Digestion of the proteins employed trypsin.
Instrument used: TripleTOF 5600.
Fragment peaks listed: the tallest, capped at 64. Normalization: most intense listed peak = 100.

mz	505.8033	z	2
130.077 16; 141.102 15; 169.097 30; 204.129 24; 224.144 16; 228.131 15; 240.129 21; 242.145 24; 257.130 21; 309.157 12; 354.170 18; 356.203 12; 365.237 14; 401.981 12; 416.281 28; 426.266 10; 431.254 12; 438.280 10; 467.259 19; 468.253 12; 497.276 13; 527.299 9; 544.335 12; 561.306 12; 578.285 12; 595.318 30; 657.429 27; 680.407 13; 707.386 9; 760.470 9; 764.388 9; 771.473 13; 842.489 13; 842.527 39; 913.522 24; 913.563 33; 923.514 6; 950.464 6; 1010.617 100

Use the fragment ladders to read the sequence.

The 2+ precursor ion, m/z 505.8033, has neutral mass 1009.592 Da.

Beginning at water plus a proton (19.018), read the y ions from the C-terminus:
y(n) 416.281: +397.263 = residues not identified by this step
y(n) 544.335: +128.054 = Q
y(n) 657.429: +113.094 = L/I
y(n) 771.473: +114.044 = N
y(n) 913.563: +142.090 = perhaps A + A
Subtract the last y ion from the whole peptide (MH+): 97.04 = P

b series, N-terminal residue first, counted from a proton (1.007):
b2 169.097: +168.090 = possibly A + P
b4 354.170: +185.073 = possibly A + N, or G + Q
b5 467.259: +113.089 = L/I
b6 595.318: +128.059 = Q
Step from the final b ion to the whole peptide (MH+ - H2O): 397.27 = residues not identified by this step

The complement of y 913.563 lies 71.05 from b 169.097: A
The complement of y 771.473 lies 71.04 from b 169.097: A

What the steps support is PAANLQ[gap 397.263]; they leave the rest open. L stands for leucine or isoleucine, which have the same mass.

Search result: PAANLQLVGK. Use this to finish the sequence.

397.263 = LVGK (calculated 397.269)
Peptide mass: 1009.592 Da (calculated).

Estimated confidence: 99%
What each peak is: 141.102 (a2), 169.097 (b2), 354.170 (b4), 416.281 (y4), 467.259 (b5), 544.335 (y5), 578.285 (b6-NH3), 595.318 (b6), 657.429 (y6), 771.473 (y7), 913.563 (y9)